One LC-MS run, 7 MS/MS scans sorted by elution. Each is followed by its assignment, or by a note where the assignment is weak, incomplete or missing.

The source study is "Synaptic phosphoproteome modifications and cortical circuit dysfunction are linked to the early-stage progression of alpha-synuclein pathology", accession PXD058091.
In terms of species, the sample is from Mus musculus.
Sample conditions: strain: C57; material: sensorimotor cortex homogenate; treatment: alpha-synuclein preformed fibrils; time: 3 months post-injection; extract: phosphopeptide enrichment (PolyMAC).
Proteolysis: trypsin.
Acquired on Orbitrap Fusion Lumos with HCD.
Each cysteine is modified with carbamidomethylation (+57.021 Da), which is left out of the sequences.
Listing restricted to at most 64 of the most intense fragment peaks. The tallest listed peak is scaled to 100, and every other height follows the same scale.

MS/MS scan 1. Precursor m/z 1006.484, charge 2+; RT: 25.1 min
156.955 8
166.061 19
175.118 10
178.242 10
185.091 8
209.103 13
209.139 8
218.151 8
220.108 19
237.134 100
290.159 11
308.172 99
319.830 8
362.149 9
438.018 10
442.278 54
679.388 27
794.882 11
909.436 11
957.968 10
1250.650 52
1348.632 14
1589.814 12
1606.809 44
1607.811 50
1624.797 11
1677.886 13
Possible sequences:
  VHAPSATPSTSAQPAS(ph)PVAR (confidence 0.90)
Matched intensity: 75% | Source protein: SH2 domain-containing protein 3C (Sh2d3c, Q9QZS8) | Species: Mus musculus
Identified fragments: 175.12 [y1], 185.09 [internal PS], 209.10 [internal HA], 209.14 [a2], 237.13 [b2], 290.16 [b3-H2O], 308.17 [b3], 442.28 [y4], 679.39 [y7-H3PO4], 1250.65 [y13-H3PO4], 1348.63 [y13], 1606.81 [y17-H3PO4], 1607.81 [y17-H3PO4 isotope]

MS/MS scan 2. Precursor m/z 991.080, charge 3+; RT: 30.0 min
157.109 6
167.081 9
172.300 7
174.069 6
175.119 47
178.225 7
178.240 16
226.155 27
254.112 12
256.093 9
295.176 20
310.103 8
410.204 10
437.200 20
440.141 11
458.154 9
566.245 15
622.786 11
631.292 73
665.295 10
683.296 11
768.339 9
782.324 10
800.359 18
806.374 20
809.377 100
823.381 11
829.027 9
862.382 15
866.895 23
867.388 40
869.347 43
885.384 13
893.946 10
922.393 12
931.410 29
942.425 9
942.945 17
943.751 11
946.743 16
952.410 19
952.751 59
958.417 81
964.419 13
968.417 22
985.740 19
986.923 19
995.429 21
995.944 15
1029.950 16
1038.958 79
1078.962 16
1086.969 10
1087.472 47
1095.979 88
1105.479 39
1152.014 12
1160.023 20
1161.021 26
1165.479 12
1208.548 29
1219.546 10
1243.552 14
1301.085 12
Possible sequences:
  GTDDS(ph)PKNSQEDLQDRHVSSEEMMR (confidence 0.70)
  GT(ph)DDSPKNSQEDLQDRHVSSEEMMR (confidence 0.30)
Identified fragments, assuming the first: 157.11 [y1-H2O], 175.12 [y1], 226.16 [internal PK], 256.09 [b3-H2O], 437.20 [y3], 458.15 [b5-H3PO4], 566.25 [y4], 622.79 [y10-NH3++], 631.29 [y10++], 683.30 [b7-H3PO4], 782.32 [y6], 809.38 [y13++], 866.90 [y14++], 869.35 [y7], 931.41 [y15++], 958.42 [precursor-H3PO4+++], 968.42 [y8], 986.92 [y16-NH3++], 995.43 [y16++], 1029.95 [y17-H2O++], 1038.96 [y17++], 1086.97 [y18-H2O++], 1087.47 [y9-H2O], 1095.98 [y18++], 1105.48 [y9], 1160.02 [y19++], 1208.55 [y20++], 1243.55 [y10-H2O]

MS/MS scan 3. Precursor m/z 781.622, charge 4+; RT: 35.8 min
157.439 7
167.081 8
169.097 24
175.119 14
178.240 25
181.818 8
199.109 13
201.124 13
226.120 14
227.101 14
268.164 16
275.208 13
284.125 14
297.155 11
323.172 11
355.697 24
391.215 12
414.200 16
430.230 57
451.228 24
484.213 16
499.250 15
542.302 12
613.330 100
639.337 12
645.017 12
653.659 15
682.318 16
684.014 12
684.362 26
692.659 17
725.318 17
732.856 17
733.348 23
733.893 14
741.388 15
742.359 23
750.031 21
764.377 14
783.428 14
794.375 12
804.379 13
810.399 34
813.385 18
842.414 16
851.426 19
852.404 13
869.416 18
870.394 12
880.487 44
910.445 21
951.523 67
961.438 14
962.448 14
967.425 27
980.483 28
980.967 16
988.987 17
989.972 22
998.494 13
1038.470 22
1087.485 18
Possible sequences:
  KAEAAAAPAVAPGPAQPGHVS(ph)PTPATTS(ph)PGEK (confidence 0.60)
  KAEAAAAPAVAPGPAQPGHVSPT(ph)PATTS(ph)PGEK (confidence 0.20)
Source protein: Numb-like protein (Numbl, O08919) | Species: Mus musculus
Identified fragments, assuming the first: 226.12 [internal APG], 284.13 [internal PGE], 297.16 [internal PAQ], 323.17 [internal APGP], 355.70 [b8++], 391.22 [b9++], 430.23 [y4], 484.21 [y9++], 499.25 [y5-H3PO4], 542.30 [b6], 613.33 [b7], 653.66 [b21+++], 741.39 [b17-NH3++], 880.49 [b10], 951.52 [b11], 967.43 [y9], 1038.47 [y20++]

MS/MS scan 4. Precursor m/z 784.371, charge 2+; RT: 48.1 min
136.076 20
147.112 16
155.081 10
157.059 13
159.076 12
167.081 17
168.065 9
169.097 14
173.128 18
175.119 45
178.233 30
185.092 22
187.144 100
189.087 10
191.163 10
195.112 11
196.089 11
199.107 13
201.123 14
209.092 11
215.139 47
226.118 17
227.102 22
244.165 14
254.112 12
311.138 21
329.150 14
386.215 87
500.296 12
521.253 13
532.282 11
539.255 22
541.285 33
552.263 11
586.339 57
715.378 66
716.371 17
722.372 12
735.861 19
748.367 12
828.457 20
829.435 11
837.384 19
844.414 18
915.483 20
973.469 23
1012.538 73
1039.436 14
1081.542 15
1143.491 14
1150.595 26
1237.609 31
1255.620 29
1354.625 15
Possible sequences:
  TISSS(ph)PSIESLPGGR (confidence 0.90)
Matched intensity: 53% | Source protein: TBC1 domain family member 5 (Tbc1d5, Q80XQ2) | Species: Mus musculus
Identified fragments: 155.08 [internal PG], 167.08 [internal PS-H2O], 173.13 [internal IS-CO], 175.12 [y1], 185.09 [internal PS], 187.14 [a2], 201.12 [internal IS], 215.14 [b2], 386.22 [y4], 541.29 [y11-H3PO4++], 586.34 [y6], 715.38 [y7], 828.46 [y8], 915.48 [y9], 1012.54 [y10], 1255.62 [y13-H3PO4]

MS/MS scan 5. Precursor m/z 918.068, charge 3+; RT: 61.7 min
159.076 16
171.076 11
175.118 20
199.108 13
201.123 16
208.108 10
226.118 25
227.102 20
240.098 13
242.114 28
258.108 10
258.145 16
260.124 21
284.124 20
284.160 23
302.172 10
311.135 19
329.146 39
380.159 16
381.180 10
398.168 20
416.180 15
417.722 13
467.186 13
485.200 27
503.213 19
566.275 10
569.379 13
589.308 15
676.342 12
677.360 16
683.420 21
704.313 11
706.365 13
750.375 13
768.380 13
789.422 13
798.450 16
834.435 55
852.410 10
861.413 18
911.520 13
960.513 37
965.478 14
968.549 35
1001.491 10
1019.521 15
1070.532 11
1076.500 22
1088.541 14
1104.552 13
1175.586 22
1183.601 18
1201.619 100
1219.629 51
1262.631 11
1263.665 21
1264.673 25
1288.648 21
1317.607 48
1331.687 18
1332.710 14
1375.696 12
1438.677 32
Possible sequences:
  TQAQHSS(ph)PGEMASS(ph)PQGLDNPALLR (confidence 0.30)
  TQAQHSS(ph)PGEMAS(ph)SPQGLDNPALLR (confidence 0.15)
  TQAQHS(ph)SPGEMASS(ph)PQGLDNPALLR (confidence 0.10)
  T(ph)QAQHSSPGEMASS(ph)PQGLDNPALLR (confidence 0.05)
Identified fragments, assuming the first: 175.12 [y1], 284.12 [b3-NH3], 503.21 [b10-H3PO4++], 566.28 [b5], 569.38 [y5], 683.42 [y6], 798.45 [y7], 911.52 [y8], 968.55 [y9]

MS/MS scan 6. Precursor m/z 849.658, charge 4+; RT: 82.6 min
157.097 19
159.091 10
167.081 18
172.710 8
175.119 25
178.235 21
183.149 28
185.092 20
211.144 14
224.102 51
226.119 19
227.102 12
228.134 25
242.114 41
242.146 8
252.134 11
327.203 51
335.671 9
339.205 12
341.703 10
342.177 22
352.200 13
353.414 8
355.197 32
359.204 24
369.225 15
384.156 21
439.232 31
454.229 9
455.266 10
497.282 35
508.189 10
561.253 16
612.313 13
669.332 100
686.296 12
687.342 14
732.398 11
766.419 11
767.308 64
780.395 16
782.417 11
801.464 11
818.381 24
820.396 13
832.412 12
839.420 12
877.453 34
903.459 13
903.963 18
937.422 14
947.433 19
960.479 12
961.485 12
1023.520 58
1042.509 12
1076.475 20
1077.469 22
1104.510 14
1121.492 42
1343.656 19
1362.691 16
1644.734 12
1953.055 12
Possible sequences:
  LNNLS(ph)PASHLASSSPPPGLPSGLPSGLPSGS(ph)PSR (confidence 0.30)
  LNNLSPASHLASSS(ph)PPPGLPSGLPSGLPSGS(ph)PSR (confidence 0.20)
  LNNLSPASHLAS(ph)SSPPPGLPSGLPSGLPSGS(ph)PSR (confidence 0.10)
  LNNLSPASHLASS(ph)SPPPGLPSGLPSGLPSGS(ph)PSR (confidence 0.05)
Identified fragments, assuming the first: 175.12 [y1], 224.10 [internal PSG-H2O], 228.13 [b2], 242.11 [internal PSG], 252.13 [internal PPG], 342.18 [b3], 355.20 [internal GLPS], 359.20 [y3], 384.16 [y7++], 455.27 [b4], 508.19 [y4-H2O], 561.25 [y11++], 669.33 [y7-H3PO4], 767.31 [y7], 782.42 [y8-H3PO4], 818.38 [b16-H2O++], 937.42 [y9], 1023.52 [y11-H3PO4], 1121.49 [y11]

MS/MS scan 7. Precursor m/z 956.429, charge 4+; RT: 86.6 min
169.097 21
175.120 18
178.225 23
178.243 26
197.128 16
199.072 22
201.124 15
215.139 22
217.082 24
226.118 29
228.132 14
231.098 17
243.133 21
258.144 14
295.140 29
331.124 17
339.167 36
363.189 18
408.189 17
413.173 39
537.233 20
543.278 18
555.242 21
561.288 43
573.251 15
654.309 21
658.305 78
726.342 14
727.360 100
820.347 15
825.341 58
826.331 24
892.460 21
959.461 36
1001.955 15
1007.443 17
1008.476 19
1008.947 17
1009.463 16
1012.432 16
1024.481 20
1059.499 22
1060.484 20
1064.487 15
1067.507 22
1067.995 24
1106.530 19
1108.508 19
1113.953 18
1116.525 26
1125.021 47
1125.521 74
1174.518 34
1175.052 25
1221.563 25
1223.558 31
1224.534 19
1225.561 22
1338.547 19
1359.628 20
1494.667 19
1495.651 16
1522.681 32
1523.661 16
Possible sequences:
  ELNSEVASETESTVDSEFSRPQFEDLAPS(ph)PTSEK (confidence 0.90)
Matched intensity: 45% | Source protein: Dystrobrevin alpha (Dtna, Q9D2N4) | Species: Mus musculus
Identified fragments: 215.14 [a2], 243.13 [b2], 258.14 [y2-H2O], 331.12 [internal NSE], 339.17 [b3-H2O], 363.19 [y3], 413.17 [y7++], 543.28 [y5-H2O], 555.24 [b5-H2O], 561.29 [y5], 573.25 [b5], 654.31 [b6-H2O], 726.34 [b7-NH3], 727.36 [y7-H3PO4], 825.34 [y7], 959.46 [y17-H3PO4++], 1008.48 [y17++], 1009.46 [y9], 1060.48 [b10], 1064.49 [y18-NH3++], 1067.51 [y19-H3PO4++], 1125.02 [y20-H3PO4++], 1125.52 [y20-H3PO4++ isotope], 1223.56 [y21++]